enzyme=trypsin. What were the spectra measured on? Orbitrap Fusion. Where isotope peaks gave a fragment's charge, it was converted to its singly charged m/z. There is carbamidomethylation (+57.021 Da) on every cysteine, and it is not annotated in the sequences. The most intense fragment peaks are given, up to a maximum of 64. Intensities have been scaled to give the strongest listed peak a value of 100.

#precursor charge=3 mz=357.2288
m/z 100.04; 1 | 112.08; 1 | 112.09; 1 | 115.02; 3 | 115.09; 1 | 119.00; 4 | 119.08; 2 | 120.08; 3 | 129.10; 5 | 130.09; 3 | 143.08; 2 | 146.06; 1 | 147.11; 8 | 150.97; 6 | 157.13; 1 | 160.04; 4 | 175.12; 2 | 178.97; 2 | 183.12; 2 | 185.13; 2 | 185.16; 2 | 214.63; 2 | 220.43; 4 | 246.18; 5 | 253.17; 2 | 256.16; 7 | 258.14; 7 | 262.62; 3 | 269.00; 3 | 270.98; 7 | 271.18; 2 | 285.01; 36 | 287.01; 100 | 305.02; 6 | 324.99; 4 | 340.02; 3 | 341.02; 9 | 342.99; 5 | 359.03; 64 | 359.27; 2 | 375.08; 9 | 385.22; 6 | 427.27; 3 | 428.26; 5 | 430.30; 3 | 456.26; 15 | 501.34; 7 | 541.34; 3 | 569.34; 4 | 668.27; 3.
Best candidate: IRDAIAALVK
Match confidence: high
Runners-up: -
Molecular formula: C48H88N14O13; Theoretical neutral mass: 1068.6655 Da; Matched intensity: 18%; Backbone bonds with an ion: 7 of 9; Residues whose order the peaks leave open: I1-D3
Ion assignments: 112.09 is imm R-NH3, 129.10 is y1-H2O, 130.09 is y1-NH3, 147.11 is y1, 246.18 is y2, 253.17 is b2-NH3, 359.27 is y3, 385.22 is b3, 428.26 is a4, 430.30 is y4, 456.26 is b4, 501.34 is y5, 541.34 is a5, 569.34 is b5